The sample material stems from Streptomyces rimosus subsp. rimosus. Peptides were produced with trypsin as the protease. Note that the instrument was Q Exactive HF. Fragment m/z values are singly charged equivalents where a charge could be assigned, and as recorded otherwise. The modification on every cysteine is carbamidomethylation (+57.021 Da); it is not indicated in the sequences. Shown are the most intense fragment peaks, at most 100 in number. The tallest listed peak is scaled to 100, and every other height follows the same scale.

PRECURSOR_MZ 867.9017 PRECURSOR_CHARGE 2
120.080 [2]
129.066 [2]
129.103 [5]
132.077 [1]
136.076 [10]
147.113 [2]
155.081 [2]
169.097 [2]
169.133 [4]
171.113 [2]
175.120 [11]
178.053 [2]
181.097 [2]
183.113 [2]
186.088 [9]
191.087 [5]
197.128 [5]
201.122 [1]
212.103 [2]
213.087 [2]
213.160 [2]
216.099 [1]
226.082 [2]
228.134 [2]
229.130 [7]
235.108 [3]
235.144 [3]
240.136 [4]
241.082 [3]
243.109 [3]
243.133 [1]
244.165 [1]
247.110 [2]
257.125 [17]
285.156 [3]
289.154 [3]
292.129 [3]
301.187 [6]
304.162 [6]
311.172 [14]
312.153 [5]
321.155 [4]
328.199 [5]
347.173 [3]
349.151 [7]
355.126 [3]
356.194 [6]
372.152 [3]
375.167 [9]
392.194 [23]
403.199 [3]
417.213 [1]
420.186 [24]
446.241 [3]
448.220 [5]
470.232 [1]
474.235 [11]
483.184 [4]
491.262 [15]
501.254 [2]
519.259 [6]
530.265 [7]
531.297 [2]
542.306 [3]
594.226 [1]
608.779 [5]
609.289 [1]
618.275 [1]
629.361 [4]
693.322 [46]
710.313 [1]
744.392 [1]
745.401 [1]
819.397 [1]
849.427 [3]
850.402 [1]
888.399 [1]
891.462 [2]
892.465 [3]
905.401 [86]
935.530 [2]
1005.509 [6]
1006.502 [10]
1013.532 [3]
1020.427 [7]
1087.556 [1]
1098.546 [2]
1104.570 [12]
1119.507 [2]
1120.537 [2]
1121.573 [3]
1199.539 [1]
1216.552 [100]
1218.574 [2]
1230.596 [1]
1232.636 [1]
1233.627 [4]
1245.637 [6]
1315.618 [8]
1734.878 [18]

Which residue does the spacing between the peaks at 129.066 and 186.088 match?
The interval measures 57.022 and matches glycine (G), residue mass 57.021.

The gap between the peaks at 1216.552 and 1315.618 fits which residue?
Between the peaks lies a gap of 99.066, matching valine (V), for which the residue mass is 99.068.

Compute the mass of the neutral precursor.
Taking the proton mass 1.00728 off the m/z and then multiplying by 2 gives 1733.789 Da.

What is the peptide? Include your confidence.
AGGAYVPVDPDYPEER
Assignment confidence: firm, 99%

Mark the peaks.
175.120 [y1], 304.162 [y2], 530.265 [y4], 693.322 [y5], 905.401 [y7], 1020.427 [y8], 1119.507 [y9], 1216.552 [y10], 608.779 [y10^2], 1315.618 [y11], 129.066 [b2], 186.088 [b3], 257.125 [b4], 420.186 [b5], 519.259 [b6], 229.130 [a4], 392.194 [a5], 491.262 [a6], 169.133 [int. VP-CO], 197.128 [int. VP], 213.087 [int. DP], 235.108 [int. AY], 292.129 [int. GAY], 349.151 [int. GGAY], 136.076 [imm. Y]

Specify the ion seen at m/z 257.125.
What appears at m/z 257.125 is b4, namely the first 4 residues (AGGA), charge 1+.

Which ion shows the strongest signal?
The identity of the m/z 1216.552 peak is y10: the last 10 residues (PVDPDYPEER), charge 1+.

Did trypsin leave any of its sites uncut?
No.